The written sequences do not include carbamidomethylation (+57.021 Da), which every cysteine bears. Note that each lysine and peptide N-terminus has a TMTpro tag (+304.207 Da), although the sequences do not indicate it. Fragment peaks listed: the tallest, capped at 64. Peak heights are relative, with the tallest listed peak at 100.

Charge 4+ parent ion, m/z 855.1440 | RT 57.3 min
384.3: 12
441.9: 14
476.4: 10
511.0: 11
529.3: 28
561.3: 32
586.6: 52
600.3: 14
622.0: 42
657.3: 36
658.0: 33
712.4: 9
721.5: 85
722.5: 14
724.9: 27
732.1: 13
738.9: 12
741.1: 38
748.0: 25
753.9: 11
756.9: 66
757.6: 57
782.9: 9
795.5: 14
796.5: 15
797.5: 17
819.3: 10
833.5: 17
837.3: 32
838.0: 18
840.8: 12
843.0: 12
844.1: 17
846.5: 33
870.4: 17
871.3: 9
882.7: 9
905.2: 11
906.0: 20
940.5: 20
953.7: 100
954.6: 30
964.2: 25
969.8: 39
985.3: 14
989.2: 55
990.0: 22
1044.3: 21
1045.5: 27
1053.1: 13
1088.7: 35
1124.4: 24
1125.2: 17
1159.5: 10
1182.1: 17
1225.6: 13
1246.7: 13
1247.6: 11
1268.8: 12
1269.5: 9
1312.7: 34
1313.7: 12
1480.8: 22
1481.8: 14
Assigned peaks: b6^2 441.9; y4 529.3; b3 561.3; b9^2 586.6; y5 600.3; b10^2 622.0; b11^2 657.3; b12^2 721.5; b19^3 724.9; y14^2 741.1; b20^3 753.9; b13^2 756.9; b21^3 782.9; b5 795.5; y25^3 846.5; y8 870.4; y8 13C 871.3; b6 882.7; y17^2 or b16^2 905.2; y18^2 953.7; b17^2 969.8; y9 985.3; y19^2 989.2; y20^2 1053.1; y21^2 1088.7; y22^2 1124.4; y11 1159.5; y12 1246.7; y12 13C 1247.6; y25^2 1268.8; y14 1480.8; y14 13C 1481.8
Candidate peptides:
#1 AGQPHSSSDAAQAPAEQPHSSSDAAQAPCPR [firm]
Modified residues: only the fixed ones
Error: -7.5 ppm
Intensity explained: 60%
Cleavages seen: 16 of 30
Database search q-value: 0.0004
Species: Homo sapiens
Residues the ladder does not order: A1-Q3, P4-H5, S7-D9, P14-Q17, P18-H19, A24-Q26, P28-R31

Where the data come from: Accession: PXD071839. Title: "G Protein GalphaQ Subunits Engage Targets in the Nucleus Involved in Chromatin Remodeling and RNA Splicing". Species: Homo sapiens. Proximity labeling screen to identify signaling partners of the G protein alpha subunit Galphaq in HEK293A cells using TurboID fused to wild-type or constitutively active (Q209L) Galphaq, with a plasma membrane-targeted TurboID-CaaX as a non-specific control, each in triplicate. Biotinylated proteins were captured by streptavidin and quantified by TMT10plex multiplexed LC-MS/MS. Recorded for this sample: strain: HEK293A; material: cells; extract: streptavidin pulldown of biotinylated proteins; multiplexed conditions: Galphaq(Q209L)-TurboID, Galphaq(wild type)-TurboID, TurboID-CaaX control. Enzyme used for proteolysis: trypsin. Spectra were acquired by CID fragmentation; the instrument was Orbitrap Fusion. Low-resolution MS/MS; allow 0.5 m/z on fragment masses.